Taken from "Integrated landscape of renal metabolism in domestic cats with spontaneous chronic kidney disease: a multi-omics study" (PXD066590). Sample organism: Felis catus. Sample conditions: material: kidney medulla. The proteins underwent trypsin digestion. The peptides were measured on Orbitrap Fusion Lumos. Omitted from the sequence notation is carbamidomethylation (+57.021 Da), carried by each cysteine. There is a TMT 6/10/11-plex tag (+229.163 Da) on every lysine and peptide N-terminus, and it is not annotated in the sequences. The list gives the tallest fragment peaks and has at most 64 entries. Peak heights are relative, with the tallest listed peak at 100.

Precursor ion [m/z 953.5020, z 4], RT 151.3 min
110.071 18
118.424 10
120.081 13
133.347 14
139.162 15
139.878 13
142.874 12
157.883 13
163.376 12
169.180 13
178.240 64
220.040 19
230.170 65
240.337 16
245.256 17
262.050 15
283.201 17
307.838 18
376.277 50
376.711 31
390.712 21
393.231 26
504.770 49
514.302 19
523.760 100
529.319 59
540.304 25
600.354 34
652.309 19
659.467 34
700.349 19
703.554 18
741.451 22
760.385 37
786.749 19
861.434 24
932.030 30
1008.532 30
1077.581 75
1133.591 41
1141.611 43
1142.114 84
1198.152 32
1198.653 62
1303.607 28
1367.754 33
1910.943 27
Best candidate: GIEACTNAADALLQCMNVALRPGHDMLLAVK, highly likely
Modifications: only the fixed ones
Elemental formula: C157[13C]8H278N44[15N]2O48S4
Precursor error: -0.8 ppm
Backbone bonds with an ion: 10 of 30
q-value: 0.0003
Protein match: Exocyst complex component Sec3 PIP2-binding N-terminal domain-containing protein (EXOC1, A0ABI7W1P4)
Residues: 307-337
Measured neutral mass: 3809.979 Da
Fragment ions: 376.28 = y(1) | 659.47 = y(4) | 1077.58 = y(17)++ | 1141.61 = y(18)++ | 1198.15 = y(19)++ | 529.32 = b(3) | 600.35 = b(4) | 760.39 = b(5) | 861.43 = b(6) | 1303.61 = b(11) | 110.07 = immonium H | 230.17 = tag ion | 1142.11 = y(18)++ M+1 | 1198.65 = y(19)++ M+1